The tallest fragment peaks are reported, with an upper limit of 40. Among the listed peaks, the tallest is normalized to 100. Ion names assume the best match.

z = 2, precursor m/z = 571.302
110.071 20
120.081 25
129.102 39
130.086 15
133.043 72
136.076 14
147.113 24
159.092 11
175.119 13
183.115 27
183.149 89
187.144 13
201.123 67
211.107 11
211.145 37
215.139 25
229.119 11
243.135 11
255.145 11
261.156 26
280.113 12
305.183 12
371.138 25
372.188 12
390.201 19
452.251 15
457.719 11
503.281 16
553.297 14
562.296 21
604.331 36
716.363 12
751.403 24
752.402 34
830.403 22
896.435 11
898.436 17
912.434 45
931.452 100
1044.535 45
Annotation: 147.113 y1 | 305.183 y3 | 452.251 y4 | 553.297 y5 | 716.363 y6 | 830.403 y7 | 931.452 y8 | 1044.535 y9 | 211.145 b2 | 129.102 y1-H2O | 130.086 y1-NH3 | 457.719 y8-NH3++ | 183.149 a2 | 562.296 p-H2O++ | 187.144 internal-LT-CO | 215.139 internal-LT | 120.081 immonium F | 136.076 immonium Y
Peptide call: PLTNYTFGTK
Assignment confidence: 0.99
Other candidates: nothing close
PTMs: none
Intensity explained: 50%
Cleavages seen: 8 of 9
Taxon: Mus musculus
Termini: one end was not made by the enzyme
Order not shown by the fragments: G8-T9

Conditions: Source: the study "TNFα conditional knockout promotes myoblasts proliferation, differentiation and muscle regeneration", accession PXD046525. Species: Mus musculus. The study asks how loss of TNFα in muscle affects myoblast differentiation and which proteins in the TNFα pathway change. Primary myoblasts from floxed control and TNFα conditional knockout mice were differentiated for 2 days, and their nuclear and cytoplasmic proteins were profiled separately. Sample details: material: primary myoblasts; genotype: floxed control (Tnf flox); time: 2 days differentiation; extract: nuclear protein fraction. Proteolysis was carried out with trypsin. Measured on Orbitrap Exploris 480 (HCD).